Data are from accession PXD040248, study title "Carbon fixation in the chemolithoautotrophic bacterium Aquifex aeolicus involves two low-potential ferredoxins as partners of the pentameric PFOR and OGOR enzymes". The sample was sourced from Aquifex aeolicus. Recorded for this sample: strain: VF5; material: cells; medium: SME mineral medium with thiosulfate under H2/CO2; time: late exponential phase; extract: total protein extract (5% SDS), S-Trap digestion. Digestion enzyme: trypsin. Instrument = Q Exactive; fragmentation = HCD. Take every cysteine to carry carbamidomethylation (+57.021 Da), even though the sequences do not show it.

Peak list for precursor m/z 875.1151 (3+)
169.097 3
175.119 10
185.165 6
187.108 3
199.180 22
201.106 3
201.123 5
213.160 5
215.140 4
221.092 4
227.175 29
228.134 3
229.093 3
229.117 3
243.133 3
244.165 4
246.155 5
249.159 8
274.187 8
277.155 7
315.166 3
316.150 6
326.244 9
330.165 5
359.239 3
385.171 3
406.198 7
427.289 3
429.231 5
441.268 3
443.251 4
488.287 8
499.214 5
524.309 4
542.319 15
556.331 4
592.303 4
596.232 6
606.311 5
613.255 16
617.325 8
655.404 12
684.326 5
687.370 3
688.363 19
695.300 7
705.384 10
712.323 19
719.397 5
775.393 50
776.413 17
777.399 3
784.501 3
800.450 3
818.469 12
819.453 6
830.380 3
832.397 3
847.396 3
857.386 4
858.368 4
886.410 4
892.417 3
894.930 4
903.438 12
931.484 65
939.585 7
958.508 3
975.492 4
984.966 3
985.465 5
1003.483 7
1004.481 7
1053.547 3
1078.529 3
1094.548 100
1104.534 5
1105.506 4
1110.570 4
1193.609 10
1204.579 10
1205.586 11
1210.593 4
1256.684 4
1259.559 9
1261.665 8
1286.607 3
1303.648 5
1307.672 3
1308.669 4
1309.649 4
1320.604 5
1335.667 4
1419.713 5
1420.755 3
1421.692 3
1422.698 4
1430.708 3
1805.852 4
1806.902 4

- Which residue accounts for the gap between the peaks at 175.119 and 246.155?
  The distance between the peaks is 71.036, which fits the residue mass of alanine (A), 71.037.

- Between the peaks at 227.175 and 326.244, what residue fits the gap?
  Gap: 99.069 | Match: valine (V) | Residue mass: 99.068

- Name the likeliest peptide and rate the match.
  LIVTDIYPASENNVYGVSAEELAR
Confidence in the match: 99%

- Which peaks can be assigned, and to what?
  169.097 internal PA, 175.119 y1, 185.165 internal IV-CO, 187.108 internal VS, 199.180 a2, 201.123 internal VT, 213.160 internal IV, 215.140 internal EL-CO, 221.092 internal YG, 227.175 b2, 229.093 internal NN, 229.117 internal DI, 243.133 internal EL, 246.155 y2, 249.159 internal IY-CO, 277.155 internal IY, 315.166 internal GVSA, 316.150 internal VTD, 326.244 b3, 330.165 internal TDI, 359.239 y3, 385.171 internal PASE, 427.289 b4, 429.231 internal IVTD, 488.287 y4, 499.214 internal PASEN, 524.309 b5-H2O, 542.319 b5, 613.255 internal PASENN, 617.325 y5, 655.404 b6, 688.363 y6, 775.393 y7, 800.450 b7-H2O, 818.469 b7, 894.930 y17-NH3 2+, 903.438 y17 2+, 931.484 y9, 984.966 y18 2+, 985.465 y18 2+ 13C, 1094.548 y10, 1193.609 y11, 1307.672 y12, 1308.669 y12 13C, 1421.692 y13, 1422.698 y13 13C, 1430.708 b13, 1805.852 y17